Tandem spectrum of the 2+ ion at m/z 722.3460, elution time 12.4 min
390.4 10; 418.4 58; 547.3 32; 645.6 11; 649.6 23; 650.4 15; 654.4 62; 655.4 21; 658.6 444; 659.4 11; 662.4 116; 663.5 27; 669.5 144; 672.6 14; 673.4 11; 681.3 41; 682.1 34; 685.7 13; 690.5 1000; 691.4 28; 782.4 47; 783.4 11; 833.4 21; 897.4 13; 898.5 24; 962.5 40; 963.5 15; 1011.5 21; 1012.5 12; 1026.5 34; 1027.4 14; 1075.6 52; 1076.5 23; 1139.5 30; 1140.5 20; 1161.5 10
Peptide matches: {"[iTRAQ8plex]-IEDM[Oxidation]M[Oxidation]NQAR": "90%"}
Mods: an iTRAQ 8-plex tag on the N-terminus, oxidation on M4 and oxidation on M5
Intensity explained: 14%
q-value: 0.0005
Precursor neutral mass: 1442.677 Da
Stretches of unproven order: M4-R9
Annotated peaks: 390.4 [a1]; 418.4 [b1]; 547.3 [b2]; 662.4 [b3]; 663.5 [b3 M+1]; 782.4 [y6]; 783.4 [y6 M+1]; 1026.5 [y8]; 1027.4 [y8 M+1]

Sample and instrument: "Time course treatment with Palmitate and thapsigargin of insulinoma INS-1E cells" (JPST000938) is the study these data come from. The analysed material came from Rattus rattus. Experimental condition: material: INS-1E insulinoma cells; strain: INS-1E. The proteins were cleaved with trypsin. Mass spectrometer: LTQ Orbitrap Velos. Fragmentation method: CID. Fragments were measured at unit resolution, so match them within 0.5 m/z.